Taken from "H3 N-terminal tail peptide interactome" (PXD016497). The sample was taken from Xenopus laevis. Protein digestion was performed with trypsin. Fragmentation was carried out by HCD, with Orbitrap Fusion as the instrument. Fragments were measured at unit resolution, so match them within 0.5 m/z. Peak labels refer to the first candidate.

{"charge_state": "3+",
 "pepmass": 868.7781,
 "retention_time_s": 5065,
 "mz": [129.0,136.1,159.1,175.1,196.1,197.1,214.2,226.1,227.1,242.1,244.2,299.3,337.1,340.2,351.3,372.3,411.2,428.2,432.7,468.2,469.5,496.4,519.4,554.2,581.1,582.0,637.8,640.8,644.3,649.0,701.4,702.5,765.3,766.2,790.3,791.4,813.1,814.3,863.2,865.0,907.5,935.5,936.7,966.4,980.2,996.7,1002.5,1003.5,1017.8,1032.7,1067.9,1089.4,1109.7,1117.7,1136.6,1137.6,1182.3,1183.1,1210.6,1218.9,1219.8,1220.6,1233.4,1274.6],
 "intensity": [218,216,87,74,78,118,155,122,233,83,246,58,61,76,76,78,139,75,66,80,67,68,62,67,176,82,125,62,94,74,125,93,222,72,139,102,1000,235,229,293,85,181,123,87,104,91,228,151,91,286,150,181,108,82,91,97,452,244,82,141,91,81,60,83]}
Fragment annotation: 129.0 [y1-H2O], 159.1 [immonium W], 214.2 [a2], 242.1 [b2], 244.2 [y4++], 372.3 [y3], 411.2 [b3-NH3], 428.2 [b3], 790.3 [y6], 865.0 [y15-H2O++], 1002.5 [y8], 1003.5 [y8 isotope], 1032.7 [y18++], 1089.4 [y19++], 1182.3 [y20++]
Proposed peptide: QIWLGLFDDRSSAIPDFRDPQK (confidence 85%)
Chemical formula: C118H178N32O35; Monoisotopic mass: 2603.3132 Da; Precursor error: -0.3 ppm